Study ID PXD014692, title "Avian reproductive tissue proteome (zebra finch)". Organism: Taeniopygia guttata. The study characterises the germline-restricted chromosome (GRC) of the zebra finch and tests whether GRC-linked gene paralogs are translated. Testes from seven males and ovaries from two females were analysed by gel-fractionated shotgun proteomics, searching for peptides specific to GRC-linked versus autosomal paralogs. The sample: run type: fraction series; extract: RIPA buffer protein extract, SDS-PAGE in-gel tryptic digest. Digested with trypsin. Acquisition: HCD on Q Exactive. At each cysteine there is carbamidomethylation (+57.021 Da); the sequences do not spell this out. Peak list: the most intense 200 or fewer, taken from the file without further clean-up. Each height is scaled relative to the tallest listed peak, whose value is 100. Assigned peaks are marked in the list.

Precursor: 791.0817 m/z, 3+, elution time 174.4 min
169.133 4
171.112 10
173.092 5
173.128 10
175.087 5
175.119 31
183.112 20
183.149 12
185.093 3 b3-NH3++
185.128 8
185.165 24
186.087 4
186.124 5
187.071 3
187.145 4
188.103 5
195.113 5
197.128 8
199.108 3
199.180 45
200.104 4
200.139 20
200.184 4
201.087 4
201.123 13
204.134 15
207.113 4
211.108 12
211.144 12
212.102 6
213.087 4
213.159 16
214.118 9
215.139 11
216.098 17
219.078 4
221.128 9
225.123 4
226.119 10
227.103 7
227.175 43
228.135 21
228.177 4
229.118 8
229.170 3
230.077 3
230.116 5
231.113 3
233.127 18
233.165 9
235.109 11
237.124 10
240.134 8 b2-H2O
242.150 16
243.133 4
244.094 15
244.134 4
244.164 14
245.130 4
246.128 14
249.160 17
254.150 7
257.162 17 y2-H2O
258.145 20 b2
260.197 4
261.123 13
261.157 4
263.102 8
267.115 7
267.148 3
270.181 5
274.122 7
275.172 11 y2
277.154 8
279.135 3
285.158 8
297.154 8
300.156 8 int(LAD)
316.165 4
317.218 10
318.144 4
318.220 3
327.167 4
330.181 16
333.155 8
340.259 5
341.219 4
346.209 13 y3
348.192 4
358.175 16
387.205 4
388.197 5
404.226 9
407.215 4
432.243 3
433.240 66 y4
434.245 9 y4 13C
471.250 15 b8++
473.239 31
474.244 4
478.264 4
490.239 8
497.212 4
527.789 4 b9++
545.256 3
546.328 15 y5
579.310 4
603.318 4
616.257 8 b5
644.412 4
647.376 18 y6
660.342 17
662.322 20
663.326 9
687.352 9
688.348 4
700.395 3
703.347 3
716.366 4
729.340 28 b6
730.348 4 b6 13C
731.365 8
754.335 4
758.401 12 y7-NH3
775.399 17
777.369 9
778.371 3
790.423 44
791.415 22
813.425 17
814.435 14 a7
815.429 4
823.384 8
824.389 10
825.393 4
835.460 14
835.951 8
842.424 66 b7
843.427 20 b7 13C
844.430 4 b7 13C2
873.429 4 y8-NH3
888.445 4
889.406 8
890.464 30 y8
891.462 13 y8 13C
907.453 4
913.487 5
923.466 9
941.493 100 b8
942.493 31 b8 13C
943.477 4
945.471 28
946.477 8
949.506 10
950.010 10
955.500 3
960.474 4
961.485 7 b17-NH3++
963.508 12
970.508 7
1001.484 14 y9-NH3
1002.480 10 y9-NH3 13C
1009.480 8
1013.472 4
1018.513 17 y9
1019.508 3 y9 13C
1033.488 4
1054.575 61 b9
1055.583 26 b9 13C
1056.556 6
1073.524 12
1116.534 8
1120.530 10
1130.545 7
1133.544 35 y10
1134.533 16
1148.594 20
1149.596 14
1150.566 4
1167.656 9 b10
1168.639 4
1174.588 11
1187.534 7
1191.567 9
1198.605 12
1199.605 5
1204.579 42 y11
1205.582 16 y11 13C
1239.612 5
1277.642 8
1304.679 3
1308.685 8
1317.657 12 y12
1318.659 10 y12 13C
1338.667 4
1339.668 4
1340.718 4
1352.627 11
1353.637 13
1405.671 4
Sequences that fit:
#1 KEQDDLLVLLADQDQTISAQK (0.99)
Mods: none
Elemental formula: C101H171N27O38
Precursor mass error: -1.9 ppm
Matched intensity: 36%
Bonds covered: 15 of 20
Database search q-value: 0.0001
Protein match: General vesicular transport factor p115 (USO1, H0YTJ2)
Observed mass: 2370.223 Da
Order taken from the database: K1-E2, Q3-D5, D14-Q15, Q20-K21